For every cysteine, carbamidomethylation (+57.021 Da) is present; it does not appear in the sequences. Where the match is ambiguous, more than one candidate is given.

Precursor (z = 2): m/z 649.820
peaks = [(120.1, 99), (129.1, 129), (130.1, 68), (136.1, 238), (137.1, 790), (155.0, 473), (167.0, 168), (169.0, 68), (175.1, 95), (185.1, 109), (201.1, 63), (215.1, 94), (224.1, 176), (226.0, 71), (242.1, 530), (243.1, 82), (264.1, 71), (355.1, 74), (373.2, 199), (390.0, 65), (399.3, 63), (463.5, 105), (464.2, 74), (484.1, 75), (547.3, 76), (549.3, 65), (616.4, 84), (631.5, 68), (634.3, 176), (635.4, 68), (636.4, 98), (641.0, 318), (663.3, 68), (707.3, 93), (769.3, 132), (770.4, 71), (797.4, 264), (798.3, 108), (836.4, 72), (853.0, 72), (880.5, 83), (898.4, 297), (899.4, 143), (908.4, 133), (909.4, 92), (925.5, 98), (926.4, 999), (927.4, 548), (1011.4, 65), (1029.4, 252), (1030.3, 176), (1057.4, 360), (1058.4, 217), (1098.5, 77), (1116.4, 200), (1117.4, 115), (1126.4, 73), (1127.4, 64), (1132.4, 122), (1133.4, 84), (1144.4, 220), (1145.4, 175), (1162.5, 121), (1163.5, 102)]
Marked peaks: Y immonium (136.1); y1-18 (137.1); y1 (155.0); y2-18 (224.1); y2 (242.1); b2 (264.1); y3-18 (355.1); y3 (373.2); b6^2 (399.3); y4-18 (484.1); b4 (547.3); b5 (634.3); b5 iso1 (635.4); prec-18^2 (641.0); a6 (769.3); b6 (797.4); b6 iso1 (798.3); a7 (898.4); b7-18 (908.4); b7-18 iso1 (909.4); b7 (926.4); b7 iso1 (927.4); a8 (1029.4); b8 (1057.4); b8 iso1 (1058.4); a9 (1116.4); b9-18 (1126.4); y9 (1132.4); y9 iso1 (1133.4); b9 (1144.4); b9 iso1 (1145.4)
Peptide: R(+10)PPWSYEMSK(+8), 99%
Molecular formula: C46[13C]12H85N9[15N]6O16S | Share of listed intensity explained: 72% | Protein: Guanine nucleotide-binding protein-like 1 (GNL1, P36915) | Location: 132-141 | Species: Homo sapiens | Order not shown by the fragments: P3-W4

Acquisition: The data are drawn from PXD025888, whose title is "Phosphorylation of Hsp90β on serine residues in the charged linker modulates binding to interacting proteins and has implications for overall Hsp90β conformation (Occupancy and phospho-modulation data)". Taxon: Homo sapiens. Data acquired on Orbitrap Fusion. Low-resolution MS/MS; allow 0.5 m/z on fragment masses.